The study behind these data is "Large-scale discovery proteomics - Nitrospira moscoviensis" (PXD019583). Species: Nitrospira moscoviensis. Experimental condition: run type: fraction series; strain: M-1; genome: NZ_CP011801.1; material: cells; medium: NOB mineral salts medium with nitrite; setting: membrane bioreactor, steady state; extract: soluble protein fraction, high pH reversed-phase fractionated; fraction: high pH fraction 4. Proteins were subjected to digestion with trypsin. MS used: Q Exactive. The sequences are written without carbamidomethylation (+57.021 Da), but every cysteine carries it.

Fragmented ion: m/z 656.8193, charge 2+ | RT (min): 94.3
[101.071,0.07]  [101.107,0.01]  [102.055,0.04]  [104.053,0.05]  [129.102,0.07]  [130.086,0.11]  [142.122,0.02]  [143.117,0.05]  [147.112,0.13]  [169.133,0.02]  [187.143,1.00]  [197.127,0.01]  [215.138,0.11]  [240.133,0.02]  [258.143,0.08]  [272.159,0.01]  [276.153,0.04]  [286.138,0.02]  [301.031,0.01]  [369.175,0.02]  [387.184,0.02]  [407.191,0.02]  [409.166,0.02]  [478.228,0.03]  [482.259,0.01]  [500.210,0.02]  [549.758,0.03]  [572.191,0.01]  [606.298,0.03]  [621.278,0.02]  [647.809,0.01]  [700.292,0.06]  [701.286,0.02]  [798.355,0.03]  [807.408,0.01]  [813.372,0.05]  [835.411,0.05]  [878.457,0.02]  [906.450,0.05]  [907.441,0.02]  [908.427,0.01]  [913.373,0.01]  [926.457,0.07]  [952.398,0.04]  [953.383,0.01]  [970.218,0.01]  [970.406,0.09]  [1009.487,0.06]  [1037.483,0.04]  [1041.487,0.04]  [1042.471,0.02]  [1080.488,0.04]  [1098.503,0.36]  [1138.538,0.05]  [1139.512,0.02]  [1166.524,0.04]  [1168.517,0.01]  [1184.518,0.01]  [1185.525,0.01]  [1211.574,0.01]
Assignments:
ion	m/z
a2	187.143
y10	1098.503
y1	147.112
y1-NH3	130.086
b2	215.138
y2-H2O	258.143
y8	926.457
y1-H2O	129.102
a10	1009.487
y6	700.292
b8	835.411
y7	813.372
imm M	104.053
a11	1138.538
b9	906.450
b10	1037.483
y2	276.153
y10-H2O	1080.488
imm E	102.055
b11	1166.524
y9	1041.487
y11^2	606.298
y10^2	549.758
y4	478.228
internal IGD	286.138
b4	387.184
y3	407.191
b4-H2O	369.175
a9	878.457
b5-H2O	482.259
parent-H2O^2	647.809
y11	1211.574
b3	272.159
imm K	101.107
b2-H2O	197.127
Top hit: TIGDLIAEAMEK with a sodium ion in place of a proton (+21.982 Da) (unlocalised) (fairly confident)
Protein: Chaperonin GroEL (groEL, A0A0K2G9S5)
Protein positions: 156-167
Protein's organism: Nitrospira moscoviensis
Neutral mass: 1311.624 Da